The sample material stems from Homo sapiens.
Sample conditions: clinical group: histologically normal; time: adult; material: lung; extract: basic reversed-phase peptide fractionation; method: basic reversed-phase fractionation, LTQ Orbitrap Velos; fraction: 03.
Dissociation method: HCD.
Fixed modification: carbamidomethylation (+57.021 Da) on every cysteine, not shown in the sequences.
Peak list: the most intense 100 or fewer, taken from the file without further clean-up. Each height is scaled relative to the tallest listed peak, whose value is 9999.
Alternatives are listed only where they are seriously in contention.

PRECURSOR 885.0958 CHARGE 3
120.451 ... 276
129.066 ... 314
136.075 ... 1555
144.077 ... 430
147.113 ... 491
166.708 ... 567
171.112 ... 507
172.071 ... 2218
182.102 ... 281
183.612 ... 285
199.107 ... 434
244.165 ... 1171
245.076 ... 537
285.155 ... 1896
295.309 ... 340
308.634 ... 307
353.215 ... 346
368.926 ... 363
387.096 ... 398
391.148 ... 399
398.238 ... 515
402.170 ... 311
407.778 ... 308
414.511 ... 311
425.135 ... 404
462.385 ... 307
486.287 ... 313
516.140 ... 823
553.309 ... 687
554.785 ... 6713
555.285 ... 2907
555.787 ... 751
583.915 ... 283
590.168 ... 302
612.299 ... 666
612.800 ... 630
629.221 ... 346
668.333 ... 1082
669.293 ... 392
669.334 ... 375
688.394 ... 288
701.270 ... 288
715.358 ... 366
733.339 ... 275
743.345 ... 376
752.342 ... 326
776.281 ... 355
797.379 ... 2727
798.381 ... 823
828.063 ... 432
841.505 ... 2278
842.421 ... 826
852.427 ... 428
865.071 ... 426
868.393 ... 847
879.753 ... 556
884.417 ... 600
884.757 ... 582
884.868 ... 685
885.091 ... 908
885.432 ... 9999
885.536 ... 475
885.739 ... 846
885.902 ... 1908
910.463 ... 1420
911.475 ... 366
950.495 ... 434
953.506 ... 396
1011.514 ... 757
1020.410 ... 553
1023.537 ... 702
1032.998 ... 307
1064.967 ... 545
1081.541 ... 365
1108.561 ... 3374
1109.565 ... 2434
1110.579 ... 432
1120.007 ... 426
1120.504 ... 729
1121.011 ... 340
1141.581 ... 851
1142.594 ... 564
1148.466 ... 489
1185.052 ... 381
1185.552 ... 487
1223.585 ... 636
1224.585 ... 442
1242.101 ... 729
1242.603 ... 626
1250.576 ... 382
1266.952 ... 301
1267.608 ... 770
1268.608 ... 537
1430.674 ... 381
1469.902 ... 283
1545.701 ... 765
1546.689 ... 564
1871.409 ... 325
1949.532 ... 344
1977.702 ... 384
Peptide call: [Carbamyl]-QLIQNHFVDEYDPTIEDSYRK
Reliability: high, 99%
Mods: carbamylation on the N-terminus | Elemental formula: C117H173N31O40 | Backbone bonds with an ion: 13 of 20 | Precursor neutral mass: 2652.266 Da
Peak labels: y9^2+ 554.785; y9 1108.561; y9^2+ iso1 555.285; y6 797.379; y9 iso1 1109.565; b1 172.071; b2 285.155; imm. Y 136.075; y7 910.463; y5 668.333; p^3+ 885.091; y6 iso1 798.381; b10 1267.608; b12 1545.701; y8 1011.514; y9^2+ iso2 555.787; y18-NH3^2+ iso1 1120.504; b8 1023.537; y4 553.309; y10^2+ 612.299; y10 1223.585; y10^2+ iso1 612.800; int DE 245.076; b10 iso1 1268.608; b3 398.238; int PT-CO 171.112; y1 147.113; y19^2+ iso1 1185.552; y10 iso1 1224.585; int PT 199.107; y20^3+ 828.063; a1 144.077; y18-NH3^2+ 1120.007; b10-NH3 1250.576; y19^2+ 1185.052; b11 1430.674; y5 iso1 669.334; y18-NH3^2+ iso2 1121.011